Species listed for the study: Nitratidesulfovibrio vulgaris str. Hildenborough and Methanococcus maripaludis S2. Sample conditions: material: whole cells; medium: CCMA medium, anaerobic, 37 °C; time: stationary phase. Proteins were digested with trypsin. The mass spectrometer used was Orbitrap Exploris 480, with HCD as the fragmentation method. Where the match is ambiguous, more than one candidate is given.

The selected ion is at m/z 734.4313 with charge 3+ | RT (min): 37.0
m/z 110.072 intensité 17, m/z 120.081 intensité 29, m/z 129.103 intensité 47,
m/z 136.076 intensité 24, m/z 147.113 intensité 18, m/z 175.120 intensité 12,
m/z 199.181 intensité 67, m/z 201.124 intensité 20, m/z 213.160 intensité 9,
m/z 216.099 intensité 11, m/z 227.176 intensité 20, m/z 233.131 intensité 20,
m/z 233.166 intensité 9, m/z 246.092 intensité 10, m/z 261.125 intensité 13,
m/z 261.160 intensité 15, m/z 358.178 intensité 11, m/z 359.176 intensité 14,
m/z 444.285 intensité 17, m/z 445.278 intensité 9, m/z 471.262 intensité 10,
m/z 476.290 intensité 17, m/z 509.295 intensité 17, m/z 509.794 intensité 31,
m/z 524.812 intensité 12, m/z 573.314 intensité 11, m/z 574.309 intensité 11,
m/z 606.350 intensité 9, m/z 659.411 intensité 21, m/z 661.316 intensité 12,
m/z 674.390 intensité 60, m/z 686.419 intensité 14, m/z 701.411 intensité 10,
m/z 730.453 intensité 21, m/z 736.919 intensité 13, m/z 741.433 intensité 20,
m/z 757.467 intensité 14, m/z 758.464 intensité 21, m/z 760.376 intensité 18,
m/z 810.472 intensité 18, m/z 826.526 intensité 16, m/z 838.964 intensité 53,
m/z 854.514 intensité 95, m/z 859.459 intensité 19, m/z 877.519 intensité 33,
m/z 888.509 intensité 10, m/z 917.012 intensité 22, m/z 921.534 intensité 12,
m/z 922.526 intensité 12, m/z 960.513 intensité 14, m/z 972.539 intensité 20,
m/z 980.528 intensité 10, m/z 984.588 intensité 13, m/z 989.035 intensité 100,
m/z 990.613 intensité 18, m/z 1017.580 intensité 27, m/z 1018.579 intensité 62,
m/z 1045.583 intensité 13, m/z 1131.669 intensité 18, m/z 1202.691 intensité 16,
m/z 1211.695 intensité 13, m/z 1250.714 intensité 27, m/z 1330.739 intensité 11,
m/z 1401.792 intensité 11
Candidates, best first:
1) LADRLATLPPYLFAGIDKVK	probable
Modifications: none
Chemical formula: C104H169N25O27
Calculated mass: 2200.2620 Da
Share of listed intensity explained: 36%
Bond coverage: 9 of 19
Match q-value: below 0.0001
Protein: LL-diaminopimelate aminotransferase (dapL, Q72BI1)
Measured neutral mass: 2200.272 Da
Order not shown by the fragments: L1-T7, G15-V19
Annotated peaks:
mz,ion
147.113,y1+
659.411,y6+
730.453,y7+
877.519,y8+
990.613,y9+
1250.714,y11+
674.390,y12++
741.433,b7+
854.514,b8+
476.290,b9++
524.812,b10++
1211.695,b11+
606.350,b11++
129.103,y1-H2O+
1330.739,y12-NH3+
358.178,int PPY
471.262,int LPPY
120.081,imm(F)
136.076,imm(Y)
Likely co-fragmented peptide: IIGSGVGFAAQAFGIDRVPTVK (3+), giving b2+ 227.176, y4+ 444.285, y9+ 984.588, y11+ 1202.691, y13+ 1401.792